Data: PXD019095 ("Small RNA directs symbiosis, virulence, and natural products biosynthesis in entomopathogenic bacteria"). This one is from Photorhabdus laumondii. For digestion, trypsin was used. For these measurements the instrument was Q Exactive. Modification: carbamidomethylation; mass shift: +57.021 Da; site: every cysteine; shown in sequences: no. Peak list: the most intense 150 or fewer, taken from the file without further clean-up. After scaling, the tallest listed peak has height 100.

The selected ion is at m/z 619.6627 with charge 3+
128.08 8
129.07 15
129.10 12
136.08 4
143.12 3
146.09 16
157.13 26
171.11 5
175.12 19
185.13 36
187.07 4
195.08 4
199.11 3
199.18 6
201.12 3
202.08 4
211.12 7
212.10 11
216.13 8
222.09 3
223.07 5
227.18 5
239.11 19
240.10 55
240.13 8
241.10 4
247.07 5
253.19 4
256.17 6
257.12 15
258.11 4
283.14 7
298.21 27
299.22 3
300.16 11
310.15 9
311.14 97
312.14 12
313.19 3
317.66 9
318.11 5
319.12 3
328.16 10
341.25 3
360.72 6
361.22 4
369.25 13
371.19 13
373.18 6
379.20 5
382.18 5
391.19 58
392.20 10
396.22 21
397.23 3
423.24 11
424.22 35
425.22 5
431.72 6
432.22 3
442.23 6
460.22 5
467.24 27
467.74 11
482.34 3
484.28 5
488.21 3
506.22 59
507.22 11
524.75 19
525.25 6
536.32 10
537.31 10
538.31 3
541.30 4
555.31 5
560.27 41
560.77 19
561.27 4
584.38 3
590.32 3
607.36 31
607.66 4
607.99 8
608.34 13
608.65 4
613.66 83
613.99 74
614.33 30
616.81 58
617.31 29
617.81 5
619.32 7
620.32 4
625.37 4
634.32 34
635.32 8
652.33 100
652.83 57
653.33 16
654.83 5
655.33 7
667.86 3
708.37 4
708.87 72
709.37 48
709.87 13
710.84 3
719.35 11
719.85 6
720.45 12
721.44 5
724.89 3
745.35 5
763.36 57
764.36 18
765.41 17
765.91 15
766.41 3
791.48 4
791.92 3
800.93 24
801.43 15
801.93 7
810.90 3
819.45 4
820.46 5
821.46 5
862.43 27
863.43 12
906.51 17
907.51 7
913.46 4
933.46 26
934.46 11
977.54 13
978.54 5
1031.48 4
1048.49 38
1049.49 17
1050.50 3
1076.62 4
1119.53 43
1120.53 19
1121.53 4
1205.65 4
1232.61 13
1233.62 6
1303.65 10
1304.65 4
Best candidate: QQALLALADAVEKN(deam)SER
Confidence: almost certain, 99%
Lower-ranked matches: n/a
PTMs: deamidation on N14
Molecular formula: C78H133N23O29
Precursor mass error: +1.2 ppm
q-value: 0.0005
Protein's organism: Photorhabdus laumondii
Measured neutral mass: 1855.966 Da
Stretches of unproven order: S15-E16
Fragment annotation: 652.33 y12(2+); 311.14 b3-NH3; 613.66 precursor-H2O(3+); 613.99 precursor-H2O(3+) 13C; 708.87 y13(2+); 506.22 y4; 616.81 y11(2+); 391.19 y3; 763.36 y6; 652.83 y12(2+) 13C; 240.10 b2-NH3; 709.37 y13(2+) 13C; 1119.53 y10; 560.27 y10(2+); 1048.49 y9; 185.13 internal AL; 424.22 b4-NH3; 634.32 y5; 607.36 b6-H2O; 614.33 precursor-H2O(3+) 13C2; 617.31 y11(2+) 13C; 862.43 y7; 467.24 y8(2+); 298.21 internal ALL; 157.13 internal AL-CO; 933.46 y8; 800.93 y15(2+); 524.75 y9(2+); 560.77 y10(2+) 13C; 239.11 b2-H2O; 1120.53 y10 13C; 175.12 y1; 764.36 y6 13C; 906.51 b9-H2O; 765.41 y14(2+); 1049.49 y9 13C; 653.33 y12(2+) 13C2; 801.43 y15(2+) 13C; 257.12 b2; 765.91 y14(2+) 13C; 1232.61 y11; 709.87 y13(2+) 13C2; 369.25 internal ALLA; 977.54 b10-H2O; 371.19 internal ALAD; 608.34 b6-NH3; 312.14 b3-NH3 13C; 863.43 y7 13C; 300.16 internal LAD; 467.74 y8(2+) 13C; 934.46 y8 13C; 423.24 b4-H2O; 507.22 y4 13C; 328.16 b3; 536.32 b5-H2O; 1303.65 y12; 537.31 b5-NH3; 392.20 y3 13C; 317.66 y5(2+); 310.15 b3-H2O; 635.32 y5 13C; 907.51 b9-H2O 13C; 801.93 y15(2+) 13C2; 525.25 y9(2+) 13C; 431.72 y7(2+); 1233.62 y11 13C; 199.18 internal LL-CO; 256.17 internal ALA; 373.18 y3-H2O; 617.81 y11(2+) 13C2; 227.18 internal LL; 425.22 b4-NH3 13C; 382.18 y6(2+); 171.11 internal AV; 745.35 y6-H2O; 978.54 b10-H2O 13C; 1304.65 y12 13C; 187.07 internal AD; 791.48 b8-H2O; 561.27 y10(2+) 13C2; 258.11 internal ADA; 1205.65 b12-H2O; 1076.62 b11-H2O; 625.37 b6; 241.10 b2-NH3 13C; 1121.53 y10 13C2; 766.41 y14(2+) 13C2; 313.19 internal QAL; 488.21 y4-H2O; 1050.50 y9 13C2; 538.31 b5-NH3 13C; 299.22 internal ALL 13C; 724.89 b14-H2O(2+); 432.22 y7(2+) 13C; 791.92 y15-H2O(2+); 143.12 internal AV-CO